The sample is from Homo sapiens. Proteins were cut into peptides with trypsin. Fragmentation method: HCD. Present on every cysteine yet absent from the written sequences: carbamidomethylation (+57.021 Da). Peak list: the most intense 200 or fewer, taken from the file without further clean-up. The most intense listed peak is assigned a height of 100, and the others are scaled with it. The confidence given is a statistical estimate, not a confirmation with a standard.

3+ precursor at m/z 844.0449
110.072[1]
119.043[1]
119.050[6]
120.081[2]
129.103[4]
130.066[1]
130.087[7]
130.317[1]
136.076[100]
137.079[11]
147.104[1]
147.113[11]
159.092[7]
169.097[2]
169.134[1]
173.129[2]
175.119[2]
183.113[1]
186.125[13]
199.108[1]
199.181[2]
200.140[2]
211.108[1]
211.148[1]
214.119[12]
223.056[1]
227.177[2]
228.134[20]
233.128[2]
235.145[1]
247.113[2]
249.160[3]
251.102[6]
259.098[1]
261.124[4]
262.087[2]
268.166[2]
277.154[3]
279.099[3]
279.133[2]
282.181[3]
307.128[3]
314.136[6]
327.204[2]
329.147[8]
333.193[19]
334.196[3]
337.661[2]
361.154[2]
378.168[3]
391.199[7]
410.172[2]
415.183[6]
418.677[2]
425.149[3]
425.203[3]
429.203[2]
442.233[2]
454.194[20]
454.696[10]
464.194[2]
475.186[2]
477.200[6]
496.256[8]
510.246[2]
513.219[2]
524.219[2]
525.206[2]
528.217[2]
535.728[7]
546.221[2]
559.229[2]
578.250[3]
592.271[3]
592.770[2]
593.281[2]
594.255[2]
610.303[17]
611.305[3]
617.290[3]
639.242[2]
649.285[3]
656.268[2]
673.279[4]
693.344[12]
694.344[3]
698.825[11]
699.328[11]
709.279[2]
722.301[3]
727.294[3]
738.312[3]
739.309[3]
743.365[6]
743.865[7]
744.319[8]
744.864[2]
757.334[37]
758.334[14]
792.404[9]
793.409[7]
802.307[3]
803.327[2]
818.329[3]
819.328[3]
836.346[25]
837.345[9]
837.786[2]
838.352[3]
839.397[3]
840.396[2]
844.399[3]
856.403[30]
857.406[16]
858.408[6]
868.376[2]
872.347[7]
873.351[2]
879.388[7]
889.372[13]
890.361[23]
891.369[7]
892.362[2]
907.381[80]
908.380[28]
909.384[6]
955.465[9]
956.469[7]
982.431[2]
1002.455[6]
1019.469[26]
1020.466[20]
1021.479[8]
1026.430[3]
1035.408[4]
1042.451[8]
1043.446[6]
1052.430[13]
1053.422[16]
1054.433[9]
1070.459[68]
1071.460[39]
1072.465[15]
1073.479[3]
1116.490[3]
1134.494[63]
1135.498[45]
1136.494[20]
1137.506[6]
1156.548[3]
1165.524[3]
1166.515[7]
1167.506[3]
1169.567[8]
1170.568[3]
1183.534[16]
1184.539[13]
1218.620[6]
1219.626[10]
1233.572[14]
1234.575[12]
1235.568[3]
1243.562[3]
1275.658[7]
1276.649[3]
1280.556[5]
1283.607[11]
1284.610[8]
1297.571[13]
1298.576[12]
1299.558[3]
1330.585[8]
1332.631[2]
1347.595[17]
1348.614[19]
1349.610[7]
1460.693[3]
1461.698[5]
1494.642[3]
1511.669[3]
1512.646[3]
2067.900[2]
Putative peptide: YPTDTGSNAYLNVDYVM(ox)NYWK (85%); else PYTDTGSNAYLNVDYVM(ox)NYWK (15%)
The order of two neighbouring residues is in doubt.
Modifications: oxidation on M17
Molecular formula: C115H160N26O37S
Mass error: -1.2 ppm
Share of listed intensity explained: 80%
Backbone bonds with an ion: 17 of 20
From protein: Acidic mammalian chitinase (CHIA, Q9BZP6)
Protein's organism: Homo sapiens
Measured neutral mass: 2529.113 Da
Assignments for the first candidate: 147.113 is y1, 333.193 is y2, 496.256 is y3, 610.303 is y4, 757.334 is y5, 856.403 is y6, 1019.469 is y7, 510.246 is y7 2+, 1134.494 is y8, 1233.572 is y9, 617.290 is y9 2+, 1347.595 is y10, 1460.693 is y11, 261.124 is b2, 477.200 is b4, 578.250 is b5, 722.301 is b7, 836.346 is b8, 907.381 is b9, 1070.459 is b10, 1183.534 is b11, 1297.571 is b12, 1511.669 is b14, 129.103 is y1-H2O, 130.087 is y1-NH3, 792.404 is y6-CH4SO, 955.465 is y7-CH4SO, 1002.455 is y7-NH3, 1116.490 is y8-H2O, 1169.567 is y9-CH4SO, 1283.607 is y10-CH4SO, 1330.585 is y10-NH3, 839.397 is y13-NH3 2+, 818.329 is b8-H2O, 889.372 is b9-H2O, 890.361 is b9-NH3, 1052.430 is b10-H2O, 1053.422 is b10-NH3, 1165.524 is b11-H2O, 1166.515 is b11-NH3, 1280.556 is b12-NH3, 1494.642 is b14-NH3, 233.128 is a2, 879.388 is a9, 1042.451 is a10, 186.125 is internal NV-CO, 199.108 is internal PT, 200.140 is internal LN-CO, 214.119 is internal NV, 228.134 is internal LN, 247.113 is internal VM(ox), 249.160 is internal YL-CO, 251.102 is internal DY-CO, 262.087 is internal M(ox)N, 277.154 is internal YL, 279.099 is internal DY, 314.136 is internal PTD, 327.204 is internal LNV, 329.147 is internal NVD, 361.154 is internal VM(ox)N, 378.168 is internal VDY, 391.199 is internal YLN, 415.183 is internal PTDT, 425.149 is internal M(ox)NY, 442.233 is internal LNVD, 464.194 is internal NYW, 524.219 is internal YVM(ox)N, 525.206 is internal DYVM(ox), 136.076 is Imm-Y, 159.092 is Imm-W, 137.079 is Imm-Y M+1, 334.196 is y2 M+1, 611.305 is y4 M+1, 758.334 is y5 M+1, 793.409 is y6-CH4SO M+1, 819.328 is b8-H2O M+1, 837.345 is b8 M+1, 838.352 is b8 M+2, 857.406 is y6 M+1, 858.408 is y6 M+2, 891.369 is b9-NH3 M+1, 908.380 is b9 M+1, 909.384 is b9 M+2, 956.469 is y7-CH4SO M+1, 1020.466 is y7 M+1, 1043.446 is a10 M+1, 1054.433 is b10-NH3 M+1, 1071.460 is b10 M+1, 1072.465 is b10 M+2, 1135.498 is y8 M+1, 1136.494 is y8 M+2, 1137.506 is y8 M+3, 1170.568 is y9-CH4SO M+1, 1184.539 is b11 M+1, 1234.575 is y9 M+1, 1235.568 is y9 M+2, 1284.610 is y10-CH4SO M+1, 1298.576 is b12 M+1, 1461.698 is y11 M+1